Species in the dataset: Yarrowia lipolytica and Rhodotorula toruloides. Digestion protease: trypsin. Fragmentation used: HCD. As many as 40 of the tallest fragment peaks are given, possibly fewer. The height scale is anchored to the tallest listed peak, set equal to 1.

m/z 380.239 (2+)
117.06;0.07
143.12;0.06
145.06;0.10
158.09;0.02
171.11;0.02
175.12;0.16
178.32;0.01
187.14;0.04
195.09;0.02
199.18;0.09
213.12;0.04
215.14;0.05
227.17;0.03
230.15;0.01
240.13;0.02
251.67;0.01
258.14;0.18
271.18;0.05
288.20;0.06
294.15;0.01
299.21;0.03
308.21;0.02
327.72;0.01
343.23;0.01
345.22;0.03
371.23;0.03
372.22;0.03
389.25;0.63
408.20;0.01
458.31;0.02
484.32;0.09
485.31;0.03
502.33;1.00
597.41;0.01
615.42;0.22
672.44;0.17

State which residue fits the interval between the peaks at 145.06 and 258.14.
The step is 113.08; leucine or isoleucine (L/I) has residue mass 113.08 and matches it.

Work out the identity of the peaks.
175.12: y1 +R
288.20: y2 +I
389.25: y3 +T
502.33: y4 +L
251.67: y4^2
615.42: y5 +L
308.21: y5^2
672.44: y6 +G
145.06: b2 +SG
258.14: b3 +L
371.23: b4 +L
158.09: y1-17
271.18: y2-17
372.22: y3-17
484.32: y4-18
485.31: y4-17
597.41: y5-18
299.21: y5-18^2
327.72: y6-18^2
240.13: b3-18
117.06: a2
230.15: a3
343.23: a4
143.12: int GL-28
171.11: int GL
187.14: int LT-28
199.18: int LL-28
215.14: int LT
227.17: int LL

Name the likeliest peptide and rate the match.
SGLLTIR
Confidence in the match: very high